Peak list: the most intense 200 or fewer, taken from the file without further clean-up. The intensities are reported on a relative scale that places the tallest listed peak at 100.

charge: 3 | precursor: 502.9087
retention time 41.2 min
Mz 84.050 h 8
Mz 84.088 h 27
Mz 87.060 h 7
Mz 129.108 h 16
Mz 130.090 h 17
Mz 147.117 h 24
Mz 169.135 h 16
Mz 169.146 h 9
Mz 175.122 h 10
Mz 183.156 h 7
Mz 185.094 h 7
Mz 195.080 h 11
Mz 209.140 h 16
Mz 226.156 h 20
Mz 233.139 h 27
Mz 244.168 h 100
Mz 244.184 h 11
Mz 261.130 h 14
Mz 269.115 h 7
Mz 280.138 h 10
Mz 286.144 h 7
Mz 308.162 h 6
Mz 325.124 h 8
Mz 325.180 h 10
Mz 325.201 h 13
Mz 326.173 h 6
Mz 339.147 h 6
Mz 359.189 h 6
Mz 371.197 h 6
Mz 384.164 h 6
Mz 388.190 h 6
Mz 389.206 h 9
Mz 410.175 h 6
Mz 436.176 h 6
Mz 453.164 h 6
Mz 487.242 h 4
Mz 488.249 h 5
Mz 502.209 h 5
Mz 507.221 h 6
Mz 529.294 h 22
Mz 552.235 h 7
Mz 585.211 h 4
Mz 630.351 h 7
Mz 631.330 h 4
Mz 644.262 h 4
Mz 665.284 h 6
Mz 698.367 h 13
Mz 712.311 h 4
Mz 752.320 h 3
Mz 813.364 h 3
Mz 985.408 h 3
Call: M(+15.99)LQTGDNTTGLDPK
Reliability: high
PTMs: oxidation on M1 | Backbone bonds with an ion: 5 of 13
Peaks accounted for:
y2-H2O	226.156
y2	244.168
b2	261.130
GLD internal	286.144
LDP internal	326.173
y3	359.189
y5	529.294
y6	630.351
b6-H2O	644.262

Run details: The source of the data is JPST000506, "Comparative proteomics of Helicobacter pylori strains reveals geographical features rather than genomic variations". Sample conditions: organism: Helicobacter pylori. Protease for the digest: trypsin.